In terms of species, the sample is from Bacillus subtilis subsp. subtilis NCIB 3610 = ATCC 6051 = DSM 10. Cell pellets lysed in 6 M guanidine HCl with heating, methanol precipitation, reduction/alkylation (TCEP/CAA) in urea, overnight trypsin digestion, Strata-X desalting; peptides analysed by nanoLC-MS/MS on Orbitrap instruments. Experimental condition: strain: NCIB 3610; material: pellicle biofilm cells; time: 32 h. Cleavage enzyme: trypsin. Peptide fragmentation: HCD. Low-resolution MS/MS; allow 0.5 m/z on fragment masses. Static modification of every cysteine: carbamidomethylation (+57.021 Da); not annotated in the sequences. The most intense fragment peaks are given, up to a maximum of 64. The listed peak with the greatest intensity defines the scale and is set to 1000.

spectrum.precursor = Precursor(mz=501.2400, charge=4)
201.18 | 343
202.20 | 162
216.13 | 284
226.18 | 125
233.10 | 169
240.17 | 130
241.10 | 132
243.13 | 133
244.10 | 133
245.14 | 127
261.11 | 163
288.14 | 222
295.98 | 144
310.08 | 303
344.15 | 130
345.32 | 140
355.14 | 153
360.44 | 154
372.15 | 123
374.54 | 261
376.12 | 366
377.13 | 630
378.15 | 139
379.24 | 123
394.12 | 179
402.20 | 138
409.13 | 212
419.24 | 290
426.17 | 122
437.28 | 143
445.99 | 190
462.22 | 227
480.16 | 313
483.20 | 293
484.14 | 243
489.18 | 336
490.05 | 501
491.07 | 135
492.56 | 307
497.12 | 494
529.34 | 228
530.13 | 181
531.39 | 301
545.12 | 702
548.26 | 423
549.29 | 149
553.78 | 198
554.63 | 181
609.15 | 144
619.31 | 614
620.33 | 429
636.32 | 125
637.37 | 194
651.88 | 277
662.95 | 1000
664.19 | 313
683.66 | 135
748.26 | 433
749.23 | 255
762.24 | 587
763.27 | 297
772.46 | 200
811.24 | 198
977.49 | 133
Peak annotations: 288.14 y2 +IR, 419.24 y3 +M, 548.26 y4 +E, 662.95 y5 +D, 762.24 y6 +V, 977.49 y8 +SK, 489.18 y8 2+, 553.78 y9 2+ +E, 619.31 y10 2+ +M, 683.66 y11 2+ +E, 748.26 y12 2+ +E, 394.12 b3 +QQH, 636.32 b5 +IE, 376.12 b3-H2O, 549.29 y4 isotope, 763.27 y6 isotope
Possible identities:
1. QQHIEEMESKVDEMIR	99%
PTMs: none | Formula: C82H136N24O30S2 | Monoisotopic mass: 2000.9296 Da | Error: +0.7 ppm | Backbone bonds with an ion: 11 of 15 | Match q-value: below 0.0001 | Measured neutral mass: 2000.931 Da | Residues whose order the peaks leave open: Q1-H3, S9-K10, I15-R16